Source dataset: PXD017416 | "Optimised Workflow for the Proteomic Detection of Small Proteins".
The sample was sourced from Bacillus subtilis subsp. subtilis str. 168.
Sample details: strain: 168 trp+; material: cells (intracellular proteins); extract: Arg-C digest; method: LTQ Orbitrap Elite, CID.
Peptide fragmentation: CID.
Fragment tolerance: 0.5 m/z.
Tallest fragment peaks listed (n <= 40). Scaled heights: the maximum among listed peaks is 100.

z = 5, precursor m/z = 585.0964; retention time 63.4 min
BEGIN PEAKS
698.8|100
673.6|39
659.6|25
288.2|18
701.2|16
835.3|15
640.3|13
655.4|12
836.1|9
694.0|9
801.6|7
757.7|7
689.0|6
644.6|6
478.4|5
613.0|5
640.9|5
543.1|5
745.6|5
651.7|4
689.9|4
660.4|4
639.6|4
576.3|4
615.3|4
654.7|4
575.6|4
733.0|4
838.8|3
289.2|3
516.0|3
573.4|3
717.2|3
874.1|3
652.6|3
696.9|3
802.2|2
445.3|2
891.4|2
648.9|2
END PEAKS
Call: MTDQHLEDLIVHIVTPLVDHPDDIR 99%
Mods: none | Monoisotopic mass: 2920.4753 Da | Precursor mass error: -10.1 ppm | Bond coverage: 4 of 24 | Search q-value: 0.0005 | Protein: RNA-binding protein KhpA (khpA, O31738) | Neutral mass: 2920.446 Da | Order not fixed by the main ion series: M1-H12, V14-H20, P21-D23, I24-R25
Peak identities:
288.2: y2
689.0: y12++
745.6: y13++
615.3: y5